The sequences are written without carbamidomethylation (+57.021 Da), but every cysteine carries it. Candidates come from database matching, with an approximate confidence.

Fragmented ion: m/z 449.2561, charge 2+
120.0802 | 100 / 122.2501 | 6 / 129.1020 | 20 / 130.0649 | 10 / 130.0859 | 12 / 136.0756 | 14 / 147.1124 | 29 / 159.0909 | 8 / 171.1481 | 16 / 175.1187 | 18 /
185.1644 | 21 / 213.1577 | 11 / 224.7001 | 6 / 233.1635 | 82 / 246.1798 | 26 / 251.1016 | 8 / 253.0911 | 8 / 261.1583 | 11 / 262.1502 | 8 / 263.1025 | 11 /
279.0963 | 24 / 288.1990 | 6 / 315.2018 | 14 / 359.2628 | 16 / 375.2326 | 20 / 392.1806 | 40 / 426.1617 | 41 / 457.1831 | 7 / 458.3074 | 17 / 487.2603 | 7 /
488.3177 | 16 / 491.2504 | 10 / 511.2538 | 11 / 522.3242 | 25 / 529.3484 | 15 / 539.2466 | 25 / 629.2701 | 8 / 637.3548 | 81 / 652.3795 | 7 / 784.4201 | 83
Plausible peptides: {"LFDYIVK": "70%", "LFDYLVK": "30%"}
Labelled peaks, taking the likeliest candidate: 120.08 (Imm-F), 129.10 (y1-H2O), 130.09 (y1-NH3), 136.08 (Imm-Y), 147.11 (y1), 185.16 (internal-IV-CO), 213.16 (internal-IV), 233.16 (a2), 246.18 (y2), 251.10 (internal-DY-CO), 261.16 (b2), 263.10 (internal-FD), 279.10 (internal-DY), 359.26 (y3), 392.18 (internal-DYI), 426.16 (internal-FDY), 491.25 (internal-DYIV), 511.25 (a4), 522.32 (y4), 539.25 (b4), 637.35 (y5), 784.42 (y6)

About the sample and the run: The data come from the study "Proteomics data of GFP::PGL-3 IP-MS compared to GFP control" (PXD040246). The sample was taken from Caenorhabditis elegans. Immunoprecipitation-mass spectrometry was used to identify protein components of PGL granules in heat-stressed Caenorhabditis elegans embryos. GFP::PGL-3 was pulled down with GFP-Trap beads from extracts of embryos grown at 26 °C and compared with a GFP-only control pull-down. Recorded for this sample: material: embryos; treatment: heat stress (26 °C); extract: GFP-Trap immunoprecipitation. Proteolysis: trypsin. Which instrument and fragmentation? Orbitrap Exploris 480 and HCD.